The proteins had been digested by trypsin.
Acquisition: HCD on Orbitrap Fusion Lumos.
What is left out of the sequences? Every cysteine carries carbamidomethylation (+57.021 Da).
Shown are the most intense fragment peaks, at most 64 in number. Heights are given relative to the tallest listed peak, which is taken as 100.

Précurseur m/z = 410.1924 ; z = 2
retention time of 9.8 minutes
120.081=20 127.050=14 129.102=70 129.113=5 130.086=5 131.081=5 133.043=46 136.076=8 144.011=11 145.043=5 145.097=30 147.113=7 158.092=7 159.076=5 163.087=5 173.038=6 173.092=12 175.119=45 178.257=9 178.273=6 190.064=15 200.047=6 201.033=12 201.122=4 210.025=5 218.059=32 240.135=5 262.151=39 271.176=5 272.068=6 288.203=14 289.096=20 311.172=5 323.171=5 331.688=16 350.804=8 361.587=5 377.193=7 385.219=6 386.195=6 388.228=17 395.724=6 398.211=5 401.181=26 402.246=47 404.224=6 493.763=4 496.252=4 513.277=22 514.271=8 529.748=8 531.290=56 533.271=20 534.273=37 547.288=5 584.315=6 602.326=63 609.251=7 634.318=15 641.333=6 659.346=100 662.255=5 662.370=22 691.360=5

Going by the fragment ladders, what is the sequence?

Precursor: m/z 410.1924; charge: 2+; neutral mass: 818.370 Da.

y ions in order from the C-terminus, measured from water plus a proton (19.018):
y1 175.119: +156.101 = R
y2 288.203: +113.084 = L/I
y3 402.246: +114.043 = N
y4 531.290: +129.044 = E
y5 602.326: +71.036 = A
y6 659.346: +57.020 = G
From: last y ion; to: whole peptide (MH+); difference: 160.03 = C(+57.02)

Beginning at a proton (1.007), read the b ions from the N-terminus:
b2 218.059: +217.052 = a gap (could be C(+57.02) + G, in either order)
b3 289.096: +71.037 = A

We match the spectrum to CGAENIR, calculated mass 818.370 Da. The steps do not tell L from I, so the letters chosen there are not shown by the ladders.

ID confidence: 0.99
Fragment matches: {"659.35": "y6", "602.33": "y5", "531.29": "y4", "402.25": "y3", "133.04": "a1", "175.12": "y1", "218.06": "b2", "513.28": "y4-H2O", "289.10": "b3", "190.06": "a2", "288.20": "y2", "158.09": "y1-NH3", "641.33": "y6-H2O", "385.22": "y3-NH3", "584.32": "y5-H2O", "200.05": "b2-H2O", "129.11": "imm R", "271.18": "y2-NH3"}